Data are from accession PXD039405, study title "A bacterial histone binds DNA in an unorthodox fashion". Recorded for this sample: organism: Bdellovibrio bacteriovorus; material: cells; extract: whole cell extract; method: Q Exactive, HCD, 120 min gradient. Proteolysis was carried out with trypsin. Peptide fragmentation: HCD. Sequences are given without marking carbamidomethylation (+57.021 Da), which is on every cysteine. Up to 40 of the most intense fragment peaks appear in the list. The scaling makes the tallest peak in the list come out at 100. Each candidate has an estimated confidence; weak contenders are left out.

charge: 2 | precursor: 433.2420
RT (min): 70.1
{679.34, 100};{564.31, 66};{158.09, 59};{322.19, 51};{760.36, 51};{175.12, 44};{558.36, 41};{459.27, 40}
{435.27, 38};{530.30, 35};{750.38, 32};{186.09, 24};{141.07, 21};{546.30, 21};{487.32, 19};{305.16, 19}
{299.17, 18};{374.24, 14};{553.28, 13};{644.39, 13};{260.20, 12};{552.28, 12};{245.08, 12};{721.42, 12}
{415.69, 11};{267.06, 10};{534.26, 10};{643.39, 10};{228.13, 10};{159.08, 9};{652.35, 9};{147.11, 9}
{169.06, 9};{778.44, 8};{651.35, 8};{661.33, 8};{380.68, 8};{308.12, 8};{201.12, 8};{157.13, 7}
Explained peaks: 147.11 y1, 260.20 y2, 374.24 y3, 487.32 y4, 558.36 y5, 721.42 y6, 778.44 y7, 308.12 b3
Sequence: SGYALNLK
Chance of being right: 90%
Modified residues: none
Mass error: -1.2 ppm
Explained intensity: 13%
Bond coverage: 7 of 7
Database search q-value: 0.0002
From protein: Imidazolonepropionase (hutI, Q6MJP9)
Protein's organism: Bdellovibrio bacteriovorus
Residues whose order the peaks leave open: none
Probable second peptide in the scan: NADELFR (2+), giving 175.12 y1, 186.09 b2, 322.19 y2, 435.27 y3, 564.31 y4, 679.34 y5, 750.38 y6